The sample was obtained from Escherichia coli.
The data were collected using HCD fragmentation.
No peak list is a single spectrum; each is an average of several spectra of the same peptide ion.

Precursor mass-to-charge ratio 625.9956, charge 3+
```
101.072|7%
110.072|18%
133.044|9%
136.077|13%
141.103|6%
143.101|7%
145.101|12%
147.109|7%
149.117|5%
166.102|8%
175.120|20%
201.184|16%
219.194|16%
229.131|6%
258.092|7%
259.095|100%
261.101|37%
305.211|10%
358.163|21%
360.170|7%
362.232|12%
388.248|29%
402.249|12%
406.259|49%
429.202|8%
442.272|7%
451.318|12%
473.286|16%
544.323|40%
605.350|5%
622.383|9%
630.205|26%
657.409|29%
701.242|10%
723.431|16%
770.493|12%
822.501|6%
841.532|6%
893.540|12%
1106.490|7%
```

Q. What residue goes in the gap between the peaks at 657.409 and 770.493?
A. The gap comes to 113.084. The residue that fits is leucine or isoleucine (L/I), residue mass 113.084.

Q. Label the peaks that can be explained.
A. 175.120: y1, 402.249: y4, 473.286: y5, 544.323: y6, 657.409: y7, 770.493: y8, 841.532: y9, 406.259: b1, 1106.490: b7, 229.131: y2-NH3, 630.205: internal-PPC[Carbamidomethyl]C[Carbamidomethyl]D, 701.242: internal-PPC[Carbamidomethyl]C[Carbamidomethyl]DA, 133.044: imm C(cam), 305.211: whole tag

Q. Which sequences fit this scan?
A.
  [iTRAQ8plex]-TPPC[Carbamidomethyl]C[Carbamidomethyl]DALIAAGVAR [99%]

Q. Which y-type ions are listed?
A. y1, y4, y5, y6, y7, y8 and y9.

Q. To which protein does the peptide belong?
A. Riboflavin biosynthesis protein RibD (ribD, P25539), residues 81 to 95.

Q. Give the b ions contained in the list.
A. b1 and b7.